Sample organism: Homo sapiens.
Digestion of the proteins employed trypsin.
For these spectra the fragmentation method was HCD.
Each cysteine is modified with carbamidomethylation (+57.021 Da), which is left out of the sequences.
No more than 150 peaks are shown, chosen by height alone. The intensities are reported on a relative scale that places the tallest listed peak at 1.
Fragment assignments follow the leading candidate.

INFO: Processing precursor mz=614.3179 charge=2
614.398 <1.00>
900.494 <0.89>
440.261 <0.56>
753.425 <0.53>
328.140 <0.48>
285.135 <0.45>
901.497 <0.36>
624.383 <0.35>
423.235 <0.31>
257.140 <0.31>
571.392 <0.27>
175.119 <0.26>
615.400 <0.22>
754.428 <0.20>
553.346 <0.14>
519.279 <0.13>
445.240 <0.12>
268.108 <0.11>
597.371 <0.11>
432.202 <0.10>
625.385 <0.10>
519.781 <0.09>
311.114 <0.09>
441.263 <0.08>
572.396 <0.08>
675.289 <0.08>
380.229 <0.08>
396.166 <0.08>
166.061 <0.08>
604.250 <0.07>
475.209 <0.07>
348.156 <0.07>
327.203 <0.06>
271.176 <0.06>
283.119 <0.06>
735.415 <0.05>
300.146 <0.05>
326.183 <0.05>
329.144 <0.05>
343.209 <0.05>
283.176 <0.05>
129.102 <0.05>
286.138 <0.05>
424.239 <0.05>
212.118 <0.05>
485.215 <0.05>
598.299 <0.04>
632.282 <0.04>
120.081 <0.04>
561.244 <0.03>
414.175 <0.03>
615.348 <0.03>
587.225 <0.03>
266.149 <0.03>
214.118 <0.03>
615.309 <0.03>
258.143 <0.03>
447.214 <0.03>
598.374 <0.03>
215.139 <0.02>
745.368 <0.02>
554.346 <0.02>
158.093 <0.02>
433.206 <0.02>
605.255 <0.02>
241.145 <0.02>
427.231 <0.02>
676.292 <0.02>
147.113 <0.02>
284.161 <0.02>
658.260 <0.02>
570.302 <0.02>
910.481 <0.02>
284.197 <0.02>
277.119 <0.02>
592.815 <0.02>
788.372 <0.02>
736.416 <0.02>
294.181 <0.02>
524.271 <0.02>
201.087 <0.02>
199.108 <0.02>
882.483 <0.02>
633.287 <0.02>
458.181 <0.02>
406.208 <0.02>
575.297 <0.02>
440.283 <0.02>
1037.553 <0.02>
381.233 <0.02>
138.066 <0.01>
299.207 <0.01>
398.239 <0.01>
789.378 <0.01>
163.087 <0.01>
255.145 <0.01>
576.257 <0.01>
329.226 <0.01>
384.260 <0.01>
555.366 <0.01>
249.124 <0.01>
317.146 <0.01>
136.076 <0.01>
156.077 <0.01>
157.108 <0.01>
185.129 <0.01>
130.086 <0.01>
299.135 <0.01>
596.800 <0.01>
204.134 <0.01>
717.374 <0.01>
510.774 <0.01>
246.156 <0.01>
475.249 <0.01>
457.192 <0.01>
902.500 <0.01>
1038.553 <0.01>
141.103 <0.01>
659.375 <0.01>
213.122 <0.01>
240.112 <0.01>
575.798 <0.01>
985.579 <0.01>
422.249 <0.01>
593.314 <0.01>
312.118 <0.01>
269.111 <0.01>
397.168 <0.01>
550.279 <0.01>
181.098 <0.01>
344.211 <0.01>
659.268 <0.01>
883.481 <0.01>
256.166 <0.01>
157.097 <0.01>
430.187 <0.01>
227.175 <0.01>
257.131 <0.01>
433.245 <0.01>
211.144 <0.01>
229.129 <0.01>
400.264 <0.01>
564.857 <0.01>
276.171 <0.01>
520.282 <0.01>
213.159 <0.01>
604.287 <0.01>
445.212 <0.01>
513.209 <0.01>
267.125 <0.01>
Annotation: 175.12 y1 | 246.16 y2 | 343.21 y3 | 440.26 y4 | 553.35 y5 | 624.38 y6 | 753.43 y7 | 900.49 y8 | 1037.55 y9 | 519.28 y9++ | 328.14 b2 | 475.21 b3 | 604.25 b4 | 675.29 b5 | 788.37 b6 | 157.11 y1-H2O | 158.09 y1-NH3 | 229.13 y2-NH3 | 326.18 y3-NH3 | 422.25 y4-H2O | 423.24 y4-NH3 | 735.42 y7-H2O | 882.48 y8-H2O | 163.09 a1 | 300.15 a2 | 447.21 a3 | 576.26 a4 | 185.13 int AL | 201.09 int EA | 211.14 int LP | 249.12 int FE-CO | 257.14 int HF-CO | 266.15 int PPA | 277.12 int FE | 285.14 int HF | 348.16 int FEA | 396.17 int HFE-H2O | 414.18 int HFE | 485.22 int HFEA | 120.08 imm. F | 258.14 int HF-CO 13C | 286.14 int HF 13C | 329.14 b2 13C | 344.21 y3 13C | 397.17 int HFE-H2O 13C | 424.24 y4-NH3 13C | 441.26 y4 13C | 519.78 y9++ 13C | 520.28 y9++ 13C2 | 554.35 y5 13C | 605.26 b4 13C | 625.39 y6 13C | 676.29 b5 13C | 736.42 y7-H2O 13C | 754.43 y7 13C | 789.38 b6 13C | 883.48 y8-H2O 13C | 901.50 y8 13C | 902.50 y8 13C2 | 1038.55 y9 13C
Best hit: [+43.0058]-FHFEALPPAR, very strong
Modified residues: carbamylation on the N-terminus
Formula: C58H82N16O14
Monoisotopic mass: 1226.6196 Da
Precursor error: +1.3 ppm
Share of listed intensity explained: 64%
Bonds covered: 9 of 9
Source protein: RAS protein activator like-3 (RASAL3, Q86YV0)
Neutral mass: 1226.621 Da
Stretches of unproven order: none